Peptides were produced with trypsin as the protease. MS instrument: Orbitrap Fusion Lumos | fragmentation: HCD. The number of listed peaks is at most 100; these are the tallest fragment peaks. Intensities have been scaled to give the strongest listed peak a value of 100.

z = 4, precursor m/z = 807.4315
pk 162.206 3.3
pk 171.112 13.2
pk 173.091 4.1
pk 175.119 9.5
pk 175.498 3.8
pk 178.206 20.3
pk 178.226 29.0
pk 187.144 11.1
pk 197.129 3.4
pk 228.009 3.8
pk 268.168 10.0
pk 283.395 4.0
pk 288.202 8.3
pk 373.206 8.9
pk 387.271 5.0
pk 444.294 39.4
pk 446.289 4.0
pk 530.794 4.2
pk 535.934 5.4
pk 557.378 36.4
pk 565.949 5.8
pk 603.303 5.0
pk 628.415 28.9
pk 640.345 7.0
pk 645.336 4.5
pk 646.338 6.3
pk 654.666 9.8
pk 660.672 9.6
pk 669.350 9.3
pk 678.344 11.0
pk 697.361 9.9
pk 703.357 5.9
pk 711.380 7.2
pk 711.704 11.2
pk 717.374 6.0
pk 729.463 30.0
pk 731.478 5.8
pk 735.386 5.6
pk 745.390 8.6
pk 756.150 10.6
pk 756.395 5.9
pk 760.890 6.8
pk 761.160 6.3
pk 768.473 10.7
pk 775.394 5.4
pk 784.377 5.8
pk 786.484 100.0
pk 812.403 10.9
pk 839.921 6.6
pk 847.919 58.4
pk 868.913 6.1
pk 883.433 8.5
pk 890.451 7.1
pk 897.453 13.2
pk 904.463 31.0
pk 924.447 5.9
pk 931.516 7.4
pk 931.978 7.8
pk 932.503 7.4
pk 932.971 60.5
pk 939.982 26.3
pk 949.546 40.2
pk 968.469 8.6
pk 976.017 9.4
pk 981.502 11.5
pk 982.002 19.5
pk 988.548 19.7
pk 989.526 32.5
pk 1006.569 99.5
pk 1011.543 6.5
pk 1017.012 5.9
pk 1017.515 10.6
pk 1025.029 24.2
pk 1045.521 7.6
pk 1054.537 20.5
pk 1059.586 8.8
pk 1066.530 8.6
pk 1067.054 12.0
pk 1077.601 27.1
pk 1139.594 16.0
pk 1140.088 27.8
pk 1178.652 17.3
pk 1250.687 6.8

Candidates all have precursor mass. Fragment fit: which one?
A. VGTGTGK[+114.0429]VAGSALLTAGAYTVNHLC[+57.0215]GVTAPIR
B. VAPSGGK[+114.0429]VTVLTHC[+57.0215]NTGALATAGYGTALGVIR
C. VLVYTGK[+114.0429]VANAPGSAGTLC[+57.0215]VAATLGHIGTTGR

The answer is VAPSGGK[+114.0429]VTVLTHC[+57.0215]NTGALATAGYGTALGVIR, option B. Counting the matched b and y ions gives 2 for A, 20 for B and 1 for C.

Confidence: near certain, 99%
Annotated peaks: {"b2": 171.112, "internal AT": 173.091, "y1": 175.119, "b3": 268.168, "y2": 288.202, "y3": 387.271, "y4": 444.294, "y11-NH3^2": 530.794, "y5": 557.378, "y6": 628.415, "internal PSGGK[+114.0429]V": 640.345, "b7": 711.380, "b21^3": 717.374, "y7": 729.463, "y8-H2O": 768.473, "y8": 786.484, "b17^2": 897.453, "b18^2": 932.971, "y9": 949.546, "y10-H2O": 988.548, "y10": 1006.569, "b20^2": 1025.029, "y11-H2O": 1059.586, "b21-NH3^2": 1067.054, "y11": 1077.601, "b23^2": 1139.594, "b23^2 M+1": 1140.088, "y12": 1178.652}